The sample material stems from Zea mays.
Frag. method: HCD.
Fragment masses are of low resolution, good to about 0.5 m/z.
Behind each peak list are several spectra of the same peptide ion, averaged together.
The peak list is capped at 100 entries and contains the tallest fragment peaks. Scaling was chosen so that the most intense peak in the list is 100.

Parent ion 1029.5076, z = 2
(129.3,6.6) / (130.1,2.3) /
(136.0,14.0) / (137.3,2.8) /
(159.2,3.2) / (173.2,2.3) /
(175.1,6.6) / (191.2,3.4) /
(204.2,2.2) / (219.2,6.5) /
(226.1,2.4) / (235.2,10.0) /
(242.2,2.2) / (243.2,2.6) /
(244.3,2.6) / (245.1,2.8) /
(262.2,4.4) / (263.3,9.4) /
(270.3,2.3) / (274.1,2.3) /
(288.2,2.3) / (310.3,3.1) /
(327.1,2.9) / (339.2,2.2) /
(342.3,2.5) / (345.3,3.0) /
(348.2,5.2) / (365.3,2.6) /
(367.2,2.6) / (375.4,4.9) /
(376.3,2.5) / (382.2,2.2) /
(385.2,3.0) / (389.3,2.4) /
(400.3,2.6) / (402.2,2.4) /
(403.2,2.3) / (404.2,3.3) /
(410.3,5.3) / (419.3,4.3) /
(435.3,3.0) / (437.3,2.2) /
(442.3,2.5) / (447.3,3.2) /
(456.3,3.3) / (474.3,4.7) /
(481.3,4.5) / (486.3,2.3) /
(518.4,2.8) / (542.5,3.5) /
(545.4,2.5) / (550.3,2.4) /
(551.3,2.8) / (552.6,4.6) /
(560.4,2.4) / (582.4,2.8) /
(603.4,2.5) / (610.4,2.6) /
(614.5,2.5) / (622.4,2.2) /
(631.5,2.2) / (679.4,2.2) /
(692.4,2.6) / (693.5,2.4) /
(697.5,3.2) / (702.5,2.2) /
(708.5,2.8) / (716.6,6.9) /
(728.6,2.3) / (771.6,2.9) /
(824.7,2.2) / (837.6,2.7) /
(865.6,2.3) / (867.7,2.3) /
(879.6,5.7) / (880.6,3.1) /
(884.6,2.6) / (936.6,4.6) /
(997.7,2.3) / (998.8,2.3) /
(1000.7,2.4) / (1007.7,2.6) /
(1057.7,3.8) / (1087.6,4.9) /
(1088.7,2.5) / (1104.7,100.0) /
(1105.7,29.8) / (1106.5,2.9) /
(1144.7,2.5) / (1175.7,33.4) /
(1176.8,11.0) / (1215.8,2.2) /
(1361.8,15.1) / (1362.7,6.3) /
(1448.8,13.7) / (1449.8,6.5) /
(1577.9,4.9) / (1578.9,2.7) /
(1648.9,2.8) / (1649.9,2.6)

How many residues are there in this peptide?
18 residues in total.

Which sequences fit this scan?
YVFAESWAPQYGNAVLSR
Chance of being right: 99%
Runners-up: nothing close

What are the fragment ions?
159.2 Imm-W, 175.1 y1, 235.2 a2, 262.2 y2, 263.3 b2, 375.4 y3, 382.2 a3, 410.3 b3, 481.3 b4, 545.4 y5, 582.4 a5, 610.4 b5, 679.4 b6-18, 697.5 b6, 716.6 y7, 879.6 y8, 880.6 y8 M+1, 936.6 b8-18, 1007.7 y9, 1087.6 y10-17, 1088.7 y10-17 M+1, 1104.7 y10, 1105.7 y10 M+1, 1175.7 y11, 1176.8 y11 M+1, 1361.8 y12, 1362.7 y12 M+1, 1448.8 y13, 1449.8 y13 M+1, 1577.9 y14, 1578.9 y14 M+1, 1648.9 y15, 1649.9 y15 M+1

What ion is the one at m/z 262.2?
m/z 262.2 = y2; the last 2 residues (SR), charge 1+.

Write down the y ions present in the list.
y1, y2, y3, y5, y7, y8, y9, y10, y11, y12, y13, y14 and y15.